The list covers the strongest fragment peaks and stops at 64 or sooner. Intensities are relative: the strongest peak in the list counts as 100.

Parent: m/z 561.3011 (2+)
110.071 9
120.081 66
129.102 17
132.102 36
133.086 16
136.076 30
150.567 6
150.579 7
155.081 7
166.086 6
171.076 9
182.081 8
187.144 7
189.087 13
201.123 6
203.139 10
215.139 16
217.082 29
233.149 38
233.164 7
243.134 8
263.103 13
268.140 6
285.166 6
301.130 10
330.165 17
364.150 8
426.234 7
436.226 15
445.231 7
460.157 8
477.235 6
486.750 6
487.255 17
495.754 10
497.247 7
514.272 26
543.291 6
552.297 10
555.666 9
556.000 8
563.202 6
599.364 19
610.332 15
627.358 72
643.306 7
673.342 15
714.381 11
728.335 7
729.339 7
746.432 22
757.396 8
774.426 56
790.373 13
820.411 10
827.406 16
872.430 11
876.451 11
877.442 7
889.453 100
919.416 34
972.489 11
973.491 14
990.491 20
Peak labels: y1 132.102, y2 233.149, b2 285.166, b4 514.272, b5 627.358, b6 774.426, b7 889.453, b7^2 445.231, b8^2 495.754, y2-H2O 215.139, y3-H2O 330.165, y4-H2O 477.235, y7-NH3 820.411, b2-NH3 268.140, b4-NH3 497.247, b5-NH3 610.332, b6-NH3 757.396, b7-NH3 872.430, b7-H2O^2 436.226, b8-H2O 972.489, b8-H2O^2 486.750, a5 599.364, a6 746.432, prec-H2O^2 552.297, internal DT-CO 189.087, internal DT 217.082, internal FD 263.103, internal FDT 364.150, F immonium 120.081, b8-H2O iso1 973.491
Peptide: QRTQLFDTL
Estimated confidence: firm, 99%
Lower-ranked matches: none found
Calculated monoisotopic mass: 1120.5877 Da | Share of listed intensity explained: 65% | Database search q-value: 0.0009 | Taxon: Homo sapiens | Precursor neutral mass: 1120.588 Da

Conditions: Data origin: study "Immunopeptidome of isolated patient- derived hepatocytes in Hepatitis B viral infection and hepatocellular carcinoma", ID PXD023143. Sample origin: Homo sapiens. Experimental condition: extract: HLA-I bound peptides (immunoprecipitation). Undigested sample; no protease applied. The peptide ions were fragmented by HCD; the mass spectrometer was Orbitrap Fusion Lumos.